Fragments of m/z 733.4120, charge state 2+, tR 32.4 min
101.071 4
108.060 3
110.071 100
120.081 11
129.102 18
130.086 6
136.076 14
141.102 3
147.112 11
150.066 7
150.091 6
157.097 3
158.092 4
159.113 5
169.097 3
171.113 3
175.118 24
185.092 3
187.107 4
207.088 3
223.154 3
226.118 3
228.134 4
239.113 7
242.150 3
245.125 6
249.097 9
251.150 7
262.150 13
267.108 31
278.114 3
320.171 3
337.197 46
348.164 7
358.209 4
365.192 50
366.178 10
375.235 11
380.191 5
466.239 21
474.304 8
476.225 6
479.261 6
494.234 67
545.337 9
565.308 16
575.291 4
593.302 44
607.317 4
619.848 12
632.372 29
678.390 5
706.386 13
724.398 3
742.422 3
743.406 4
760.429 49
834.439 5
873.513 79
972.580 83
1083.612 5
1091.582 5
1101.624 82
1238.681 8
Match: GGLHEVIQSAVISR
How sure: secure
Mods: none
Elemental formula: C63H108N20O20
Calculated monoisotopic mass: 1464.8049 Da
Intensity explained: 89%
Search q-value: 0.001
Precursor neutral mass: 1464.809 Da
Order not fixed by the main ion series: G1-L3
Fragment ions: y1 175.118, y2 262.150, y3 375.235, y4 474.304, y5 545.337, y6 632.372, y7 760.429, y8 873.513, y9 972.580, y10 1101.624, y11 1238.681, y11^2 619.848, b3 228.134, b4 365.192, b5 494.234, b6 593.302, b7 706.386, b8 834.439, b11 1091.582, y1-NH3 158.092, y2-NH3 245.125, y3-NH3 358.209, y7-H2O 742.422, y7-NH3 743.406, y10-H2O 1083.612, b5-H2O 476.225, b6-H2O 575.291, a4 337.197, a5 466.239, a6 565.308, a7 678.390, precursor-H2O^2 724.398, int. GL 171.113, int. LH-CO 223.154, int. HE-CO 239.113, int. IQ 242.150, int. HE-H2O 249.097, int. LH 251.150, int. HE 267.108, int. HEV-H2O 348.164, int. HEV 366.178, int. LHE 380.191, int. LHEV 479.261, imm Q 101.071, imm H 110.071

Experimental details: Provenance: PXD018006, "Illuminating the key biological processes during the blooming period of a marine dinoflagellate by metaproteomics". Source organism: Prorocentrum donghaiense. Conditions of this sample: material: cells (field phytoplankton); setting: coastal sea, dinoflagellate bloom area; extract: tryptic peptides, high-pH reversed-phase fraction. Digestion of the proteins employed trypsin. MS/MS on Q Exactive HF, fragmentation by HCD.